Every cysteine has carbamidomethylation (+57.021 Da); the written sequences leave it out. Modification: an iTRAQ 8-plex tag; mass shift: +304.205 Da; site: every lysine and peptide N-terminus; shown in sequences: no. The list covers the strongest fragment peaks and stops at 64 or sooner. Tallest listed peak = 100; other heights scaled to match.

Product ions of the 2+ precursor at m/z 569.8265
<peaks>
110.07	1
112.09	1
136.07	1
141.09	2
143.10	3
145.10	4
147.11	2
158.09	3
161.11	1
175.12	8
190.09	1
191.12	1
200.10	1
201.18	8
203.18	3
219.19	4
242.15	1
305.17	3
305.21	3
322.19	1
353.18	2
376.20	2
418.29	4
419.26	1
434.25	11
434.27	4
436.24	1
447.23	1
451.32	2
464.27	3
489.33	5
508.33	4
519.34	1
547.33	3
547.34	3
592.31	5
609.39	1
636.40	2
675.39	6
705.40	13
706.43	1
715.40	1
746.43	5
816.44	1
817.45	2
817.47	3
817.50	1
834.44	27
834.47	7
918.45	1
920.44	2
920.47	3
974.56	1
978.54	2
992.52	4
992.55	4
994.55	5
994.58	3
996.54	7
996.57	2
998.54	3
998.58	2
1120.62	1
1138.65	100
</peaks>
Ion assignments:
y1 +R	175.12
y2 +F	322.19
y4 +AA	464.27
y5 +Q	592.31
y6 +I	705.40
b1 +E	434.25
b2 +I	547.34
b3 +Q	675.39
b4 +A	746.43
b5 +A	817.47
y1-NH3	158.09
y2-NH3	305.17
y3-NH3	376.20
y4-NH3	447.23
a2	519.34
parent	1138.65
immonium R-NH3	112.09
tag ion	305.21
Peptide: EIQAAFR
How sure: secure
Elemental formula: C44[13C]7H83N14[15N]O14; Theoretical neutral mass: 1137.6449 Da; Error: -5.7 ppm; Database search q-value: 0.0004; Precursor neutral mass: 1137.638 Da; Order taken from the database: none

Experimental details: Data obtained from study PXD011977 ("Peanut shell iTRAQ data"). The origin of the sample is Arachis hypogaea. The sample: run type: fraction series; material: shell; extract: high-pH reversed-phase peptide fraction; itraq channels: mixed treatment conditions. For digestion, trypsin was used. Acquired on TripleTOF 5600.